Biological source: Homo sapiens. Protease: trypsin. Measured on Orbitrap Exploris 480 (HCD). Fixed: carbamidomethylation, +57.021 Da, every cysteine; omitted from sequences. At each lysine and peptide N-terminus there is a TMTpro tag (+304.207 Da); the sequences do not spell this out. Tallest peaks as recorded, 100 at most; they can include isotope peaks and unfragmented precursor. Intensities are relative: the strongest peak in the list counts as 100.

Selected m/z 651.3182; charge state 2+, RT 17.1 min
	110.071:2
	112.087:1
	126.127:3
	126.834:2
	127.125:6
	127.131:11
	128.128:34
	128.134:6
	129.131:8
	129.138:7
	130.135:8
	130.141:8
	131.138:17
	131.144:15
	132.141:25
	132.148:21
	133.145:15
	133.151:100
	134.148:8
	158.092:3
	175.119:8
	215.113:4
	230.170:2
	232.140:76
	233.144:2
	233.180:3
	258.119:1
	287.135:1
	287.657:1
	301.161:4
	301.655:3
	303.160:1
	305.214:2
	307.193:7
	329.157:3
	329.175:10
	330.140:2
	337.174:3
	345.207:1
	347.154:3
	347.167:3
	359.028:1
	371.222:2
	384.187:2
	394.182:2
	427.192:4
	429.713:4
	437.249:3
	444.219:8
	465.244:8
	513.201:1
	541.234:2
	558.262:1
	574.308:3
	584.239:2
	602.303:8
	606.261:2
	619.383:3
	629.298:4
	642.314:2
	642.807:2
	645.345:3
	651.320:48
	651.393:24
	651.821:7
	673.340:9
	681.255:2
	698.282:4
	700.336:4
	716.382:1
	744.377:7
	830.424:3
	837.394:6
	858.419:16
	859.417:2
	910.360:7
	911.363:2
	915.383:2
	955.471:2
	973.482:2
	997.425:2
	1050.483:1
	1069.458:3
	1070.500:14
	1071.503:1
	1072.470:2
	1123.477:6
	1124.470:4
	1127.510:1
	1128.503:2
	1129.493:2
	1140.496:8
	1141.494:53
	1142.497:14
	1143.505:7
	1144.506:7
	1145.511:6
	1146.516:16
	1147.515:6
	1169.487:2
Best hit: CHAANPN(+0.98)GR
Certainty: almost certain
Modifications: deamidation on N7 | Elemental formula: C46[13C]7H85N17[15N]2O17S | Backbone bonds with an ion: 8 of 8 | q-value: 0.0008 | Protein: Fibrinogen beta chain (FGB, P02675)
Labelled peaks:
ion	m/z
y1	175.119
y2	232.140
y3	347.167
y4	444.219
y5	558.262
y6	629.298
y7	700.336
y8	837.394
b1	465.244
b2	602.303
b3	673.340
b4	744.377
b5	858.419
b5++	429.713
b6	955.471
b7	1070.500
b8	1127.510
y1-NH3	158.092
y2-NH3	215.113
y3-H2O	329.157
y3-NH3	330.140
y4-NH3	427.192
y5-NH3	541.234
a1	437.249
a2	574.308
a3	645.345
a4	716.382
a5	830.424
prec-H2O++	642.314
prec-NH3++	642.807
prec++	651.320
int HAAN	394.182
immonium H	110.071
immonium R-NH3	112.087
intact tag	305.214
reporter ion	126.127
reporter ion	127.125
reporter ion	127.131
reporter ion	128.128
reporter ion	128.134
reporter ion	129.131
reporter ion	129.138
reporter ion	130.135
reporter ion	130.141
reporter ion	131.138
reporter ion	131.144
reporter ion	132.141
reporter ion	132.148
reporter ion	133.145
reporter ion	133.151
reporter ion	134.148
y2 isotope	233.144
prec++ isotope	651.821
b5 isotope	859.417
b7 isotope	1071.503